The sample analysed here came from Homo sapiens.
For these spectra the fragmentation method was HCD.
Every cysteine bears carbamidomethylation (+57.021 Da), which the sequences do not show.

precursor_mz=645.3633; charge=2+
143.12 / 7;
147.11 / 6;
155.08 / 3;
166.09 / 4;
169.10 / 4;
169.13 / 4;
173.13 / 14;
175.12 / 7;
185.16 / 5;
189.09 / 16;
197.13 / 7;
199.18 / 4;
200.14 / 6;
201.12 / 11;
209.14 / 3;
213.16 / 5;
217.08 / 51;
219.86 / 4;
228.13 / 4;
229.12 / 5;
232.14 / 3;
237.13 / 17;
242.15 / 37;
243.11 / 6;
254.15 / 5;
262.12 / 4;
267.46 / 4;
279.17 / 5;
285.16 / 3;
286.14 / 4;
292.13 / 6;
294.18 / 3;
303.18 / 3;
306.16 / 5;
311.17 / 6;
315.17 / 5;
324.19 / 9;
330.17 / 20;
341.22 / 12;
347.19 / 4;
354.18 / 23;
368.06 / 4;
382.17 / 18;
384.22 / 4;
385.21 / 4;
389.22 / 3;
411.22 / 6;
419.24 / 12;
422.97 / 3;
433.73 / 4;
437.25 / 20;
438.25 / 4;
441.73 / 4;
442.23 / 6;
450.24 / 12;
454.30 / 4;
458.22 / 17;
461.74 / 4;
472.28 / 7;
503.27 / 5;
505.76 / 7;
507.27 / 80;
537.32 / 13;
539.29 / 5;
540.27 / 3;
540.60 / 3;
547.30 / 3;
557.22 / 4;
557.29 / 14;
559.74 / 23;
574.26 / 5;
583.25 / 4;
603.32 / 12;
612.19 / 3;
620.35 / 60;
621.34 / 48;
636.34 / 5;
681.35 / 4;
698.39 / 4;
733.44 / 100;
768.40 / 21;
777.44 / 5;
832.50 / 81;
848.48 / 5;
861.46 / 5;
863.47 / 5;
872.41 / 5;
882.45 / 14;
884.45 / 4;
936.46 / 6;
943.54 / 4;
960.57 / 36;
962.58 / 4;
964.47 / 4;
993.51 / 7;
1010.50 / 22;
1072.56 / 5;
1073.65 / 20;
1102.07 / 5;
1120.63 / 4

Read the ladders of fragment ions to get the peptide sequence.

The neutral mass calculated from the precursor m/z 645.3633 and charge 2+ is 1288.712 Da.

Stepping through the y ions from the C-terminus, beginning from water plus a proton (19.018):
y1 175.12: +156.10 = R
y2 232.14: +57.02 = G
y3 303.18: +71.04 = A
y4 450.24: +147.06 = F
y5 507.27: +57.03 = G
y6 620.35: +113.08 = L/I
y7 733.44: +113.09 = L/I
y8 832.50: +99.06 = V
y9 960.57: +128.07 = Q
y10 1073.65: +113.08 = L/I
Beyond the last y ion, up to the whole peptide (MH+): 216.07 = a gap (could be D + T, or E + S, in either order)

b series (read from the N-terminus; start 1.007, a proton):
b2 217.08: +216.07 = a gap (could be D + T, or E + S, in either order)
b3 330.17: +113.09 = L/I
b4 458.22: +128.05 = Q
b5 557.29: +99.07 = V

Partial sequence: <216.07>LQVLLGFAGR. Mass does not tell L from I, so L stands for either.

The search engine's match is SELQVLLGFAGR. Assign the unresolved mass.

The gap of 216.07 is SE, calculated 216.075.
Total: 1288.714 Da calculated, 1288.712 Da from the precursor.

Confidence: 99%
Assignments:
m/z 733.44: y7
m/z 832.50: y8
m/z 507.27: y5
m/z 620.35: y6
m/z 217.08: b2
m/z 242.15: LQ internal
m/z 960.57: y9
m/z 330.17: b3
m/z 1073.65: y10
m/z 458.22: b4
m/z 189.09: a2
m/z 557.29: b5
m/z 341.22: LQV internal
m/z 450.24: y4
m/z 603.32: y6-NH3
m/z 175.12: y1
m/z 200.14: QV-CO internal
m/z 185.16: VL-CO internal
m/z 213.16: VL internal
m/z 228.13: QV internal
m/z 943.54: y9-NH3
m/z 232.14: y2
m/z 303.18: y3
m/z 389.22: LGFA internal
m/z 540.27: b5-NH3